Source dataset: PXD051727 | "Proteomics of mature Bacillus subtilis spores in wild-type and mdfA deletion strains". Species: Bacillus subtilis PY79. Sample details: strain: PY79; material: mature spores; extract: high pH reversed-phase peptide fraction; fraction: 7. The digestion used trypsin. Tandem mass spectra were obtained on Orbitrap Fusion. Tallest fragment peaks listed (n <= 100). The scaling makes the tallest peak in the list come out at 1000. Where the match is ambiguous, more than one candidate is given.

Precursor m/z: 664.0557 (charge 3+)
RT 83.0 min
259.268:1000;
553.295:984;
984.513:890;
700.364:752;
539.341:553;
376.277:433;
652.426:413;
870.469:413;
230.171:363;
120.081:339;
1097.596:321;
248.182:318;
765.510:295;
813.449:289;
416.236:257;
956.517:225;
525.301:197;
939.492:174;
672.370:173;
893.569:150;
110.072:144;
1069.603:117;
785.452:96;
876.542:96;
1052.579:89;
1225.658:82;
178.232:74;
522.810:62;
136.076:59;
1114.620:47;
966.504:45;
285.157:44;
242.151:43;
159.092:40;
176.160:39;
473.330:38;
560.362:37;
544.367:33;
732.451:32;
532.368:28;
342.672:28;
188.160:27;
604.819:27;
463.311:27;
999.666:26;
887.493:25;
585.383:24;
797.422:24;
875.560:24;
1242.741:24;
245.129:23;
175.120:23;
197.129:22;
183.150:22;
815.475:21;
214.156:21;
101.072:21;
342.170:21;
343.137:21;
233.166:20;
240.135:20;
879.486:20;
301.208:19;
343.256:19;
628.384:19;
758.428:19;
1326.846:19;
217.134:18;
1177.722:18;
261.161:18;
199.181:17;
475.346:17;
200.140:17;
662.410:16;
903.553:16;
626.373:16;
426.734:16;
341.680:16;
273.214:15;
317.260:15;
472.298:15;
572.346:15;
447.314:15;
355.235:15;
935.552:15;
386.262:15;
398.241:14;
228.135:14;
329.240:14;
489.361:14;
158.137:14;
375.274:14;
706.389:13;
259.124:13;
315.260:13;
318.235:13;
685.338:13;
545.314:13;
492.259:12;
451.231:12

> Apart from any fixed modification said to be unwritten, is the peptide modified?
Yes, specifically a TMT 6/10/11-plex tag on the N-terminus and a TMT 6/10/11-plex tag on K13.

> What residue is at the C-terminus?
Lysine, K.

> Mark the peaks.
376.277	y1 +K[+229.1629]
539.341	y2 +Y
652.426	y3 +L
765.510	y4 +L
893.569	y5 +Q
1177.722	y8 +GNI
301.208	b1 +[+229.1629]-A
416.236	b2 +D
553.295	b3 +H
700.364	b4 +F
813.449	b5 +L
870.469	b6 +G
984.513	b7 +N
1097.596	b8 +I
1225.658	b9 +Q
876.542	y5-NH3
341.680	b4-H2O++
426.734	b6-H2O++
966.504	b7-H2O
604.819	b9-NH3++
273.214	a1
525.301	a3
672.370	a4
785.452	a5
956.517	a7
1069.603	a8
200.140	int. NI-CO
214.156	int. IQ-CO
228.135	int. NI
233.166	int. FL-CO
242.151	int. IQ
261.161	int. FL
285.157	int. LGN
355.235	int. IQL
398.241	int. LGNI
101.072	immonium Q
110.072	immonium H
120.081	immonium F
136.076	immonium Y
230.171	cleaved tag

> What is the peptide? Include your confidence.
{"[+229.1629]-ADHFLGNIQLLYK[+229.1629]": 0.99}

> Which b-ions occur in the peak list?
b1, b2, b3, b4, b5, b6, b7, b8 and b9.

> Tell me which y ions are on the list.
y1, y2, y3, y4, y5 and y8.